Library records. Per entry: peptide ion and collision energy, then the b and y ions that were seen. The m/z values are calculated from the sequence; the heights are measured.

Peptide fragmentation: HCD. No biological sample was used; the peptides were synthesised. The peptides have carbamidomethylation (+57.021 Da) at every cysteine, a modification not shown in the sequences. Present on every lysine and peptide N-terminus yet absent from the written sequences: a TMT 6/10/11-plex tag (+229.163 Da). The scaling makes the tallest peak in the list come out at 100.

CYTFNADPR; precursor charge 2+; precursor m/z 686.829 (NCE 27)
m/z: 272.172; ab: 100; ann: y2
m/z: 1101.487; ab: 41; ann: b7
m/z: 175.119; ab: 2; ann: y1
m/z: 390.201; ab: 1; ann: b1
m/z: 553.264; ab: 1; ann: b2
m/z: 654.312; ab: 1; ann: b3

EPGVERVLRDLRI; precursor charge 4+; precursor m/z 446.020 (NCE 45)
m/z: 359.213; ab: 100; ann: b1
m/z: 288.203; ab: 99; ann: y2
m/z: 513.287; ab: 56; ann: b3
m/z: 401.287; ab: 39; ann: y3
m/z: 449.253; ab: 12; ann: b6(2+)
m/z: 456.266; ab: 12; ann: b2
m/z: 612.355; ab: 9; ann: b4
m/z: 460.931; ab: 8; ann: b10(3+)
m/z: 474.956; ab: 6; ann: y12(3+)
m/z: 516.314; ab: 6; ann: y4
m/z: 336.711; ab: 4; ann: y5(2+)
m/z: 422.589; ab: 3; ann: b9(3+)
m/z: 555.329; ab: 3; ann: b8(2+)
m/z: 132.102; ab: 2; ann: y1
m/z: 585.359; ab: 2; ann: y9(2+)
m/z: 741.398; ab: 2; ann: b5
m/z: 393.253; ab: 1; ann: y6(2+)
m/z: 423.598; ab: 1; ann: y10(3+)
m/z: 442.787; ab: 1; ann: y7(2+)
m/z: 498.626; ab: 1; ann: b11(3+)
m/z: 634.893; ab: 1; ann: y10(2+)
m/z: 663.404; ab: 1; ann: y11(2+)
m/z: 711.931; ab: 1; ann: y12(2+)

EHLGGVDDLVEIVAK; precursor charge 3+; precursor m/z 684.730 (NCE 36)
m/z: 526.764; ab: 100; ann: b8(2+)
m/z: 447.313; ab: 33; ann: y2
m/z: 546.381; ab: 29; ann: y3
m/z: 583.306; ab: 29; ann: b9(2+)
m/z: 376.276; ab: 16; ann: y1
m/z: 788.508; ab: 12; ann: y5
m/z: 659.465; ab: 11; ann: y4
m/z: 469.251; ab: 10; ann: b7(2+)
m/z: 632.840; ab: 8; ann: b10(2+)
m/z: 697.362; ab: 8; ann: b11(2+)
m/z: 362.203; ab: 7; ann: b5(2+)
m/z: 496.272; ab: 6; ann: b2
m/z: 609.356; ab: 6; ann: b3
m/z: 1052.521; ab: 6; ann: b8
m/z: 411.737; ab: 5; ann: b6(2+)
m/z: 887.576; ab: 3; ann: y6
m/z: 1165.605; ab: 3; ann: b9
m/z: 333.692; ab: 2; ann: b4(2+)
m/z: 666.377; ab: 2; ann: b4
m/z: 723.399; ab: 2; ann: b5
m/z: 359.213; ab: 1; ann: b1
m/z: 822.467; ab: 1; ann: b6
m/z: 937.494; ab: 1; ann: b7

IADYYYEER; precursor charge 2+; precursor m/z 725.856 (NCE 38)
m/z: 529.318; ab: 100; ann: b3
m/z: 175.119; ab: 88; ann: y1
m/z: 304.162; ab: 84; ann: y2
m/z: 922.394; ab: 73; ann: y6
m/z: 692.382; ab: 58; ann: b4
m/z: 855.445; ab: 51; ann: b5
m/z: 343.254; ab: 36; ann: b1
m/z: 1108.458; ab: 26; ann: y8
m/z: 414.291; ab: 19; ann: b2
m/z: 1018.508; ab: 15; ann: b6
m/z: 1147.551; ab: 13; ann: b7
m/z: 759.331; ab: 8; ann: y5
m/z: 1037.421; ab: 8; ann: y7
m/z: 433.204; ab: 6; ann: y3
m/z: 596.267; ab: 6; ann: y4

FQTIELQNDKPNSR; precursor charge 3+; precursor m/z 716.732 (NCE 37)
m/z: 415.756; ab: 100; ann: y5(2+)
m/z: 848.472; ab: 38; ann: b5
m/z: 606.345; ab: 32; ann: b3
m/z: 473.247; ab: 30; ann: y4
m/z: 830.505; ab: 23; ann: y5
m/z: 377.239; ab: 21; ann: b1
m/z: 505.297; ab: 21; ann: b2
m/z: 719.429; ab: 19; ann: b4
m/z: 650.862; ab: 16; ann: y9(2+)
m/z: 175.119; ab: 15; ann: y1
m/z: 1318.684; ab: 15; ann: b9
m/z: 987.538; ab: 12; ann: b13(2+)
m/z: 961.556; ab: 10; ann: b6
m/z: 838.475; ab: 9; ann: b10(2+)
m/z: 886.479; ab: 8; ann: y13(2+)
m/z: 822.449; ab: 7; ann: y12(2+)
m/z: 715.383; ab: 6; ann: y10(2+)
m/z: 1059.574; ab: 6; ann: y7
m/z: 262.151; ab: 5; ann: y2
m/z: 771.925; ab: 5; ann: y11(2+)
m/z: 1187.633; ab: 5; ann: y8
m/z: 1300.717; ab: 5; ann: y9
m/z: 1429.760; ab: 5; ann: y10
m/z: 530.291; ab: 4; ann: y7(2+)
m/z: 594.320; ab: 4; ann: y8(2+)
m/z: 945.531; ab: 4; ann: y6
m/z: 1089.614; ab: 4; ann: b7
m/z: 376.194; ab: 2; ann: y3
m/z: 944.022; ab: 2; ann: b12(2+)
m/z: 1203.657; ab: 2; ann: b8
m/z: 1542.844; ab: 2; ann: y11
m/z: 1643.891; ab: 1; ann: y12